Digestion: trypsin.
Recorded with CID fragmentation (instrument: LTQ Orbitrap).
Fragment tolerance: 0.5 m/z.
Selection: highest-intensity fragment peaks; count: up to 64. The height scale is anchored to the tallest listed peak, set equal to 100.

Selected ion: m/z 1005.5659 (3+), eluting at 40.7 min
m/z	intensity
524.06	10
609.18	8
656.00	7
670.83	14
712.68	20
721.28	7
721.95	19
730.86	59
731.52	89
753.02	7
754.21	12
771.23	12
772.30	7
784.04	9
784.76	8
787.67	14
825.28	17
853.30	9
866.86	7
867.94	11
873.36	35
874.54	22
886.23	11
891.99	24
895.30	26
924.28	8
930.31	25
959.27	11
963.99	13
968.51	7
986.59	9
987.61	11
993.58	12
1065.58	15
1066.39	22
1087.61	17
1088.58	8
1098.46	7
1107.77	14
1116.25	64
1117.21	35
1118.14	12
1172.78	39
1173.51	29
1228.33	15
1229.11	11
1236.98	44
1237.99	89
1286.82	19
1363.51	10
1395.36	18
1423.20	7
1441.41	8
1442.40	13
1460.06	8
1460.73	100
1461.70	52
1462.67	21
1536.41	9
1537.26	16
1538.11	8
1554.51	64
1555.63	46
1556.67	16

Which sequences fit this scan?
LLDTVEITVNKNTIPFETLGANKASGIR
Probability: 90%

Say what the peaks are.
y9+ 873.36 | y10+ 986.59 | y11+ 1087.61 | y13+ 1363.51 | y14+ 1460.73 | y14++ 730.86 | y15++ 787.67 | y17++ 895.30 | y18++ 959.27 | y20++ 1065.58 | y21++ 1116.25 | y22++ 1172.78 | y23++ 1236.98 | y23+++ 825.28 | y24++ 1286.82 | y26+++ 930.31 | b10+ 1098.46 | b12++ 670.83 | b13++ 721.28 | y10-H2O+ 968.51 | y23-H2O++ 1228.33 | y27-H2O++ 1442.40 | y9+ iso1 874.54 | y11+ iso1 1088.58 | y14+ iso1 1461.70

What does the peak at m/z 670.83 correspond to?
For m/z 670.83, the assignment is b12++: the first 12 residues (LLDTVEITVNKN), charge 2+.

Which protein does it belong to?
Serine hydroxymethyltransferase (glyA, A0A2T5IN50), residues 324 to 351.

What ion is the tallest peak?
m/z: 1460.73 | Ion: y14+ | Description: the last 14 residues (PFETLGANKASGIR), charge 1+

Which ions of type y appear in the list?
y9, y10, y11, y13, y14, y15, y17, y18, y20, y21, y22, y23, y24 and y26.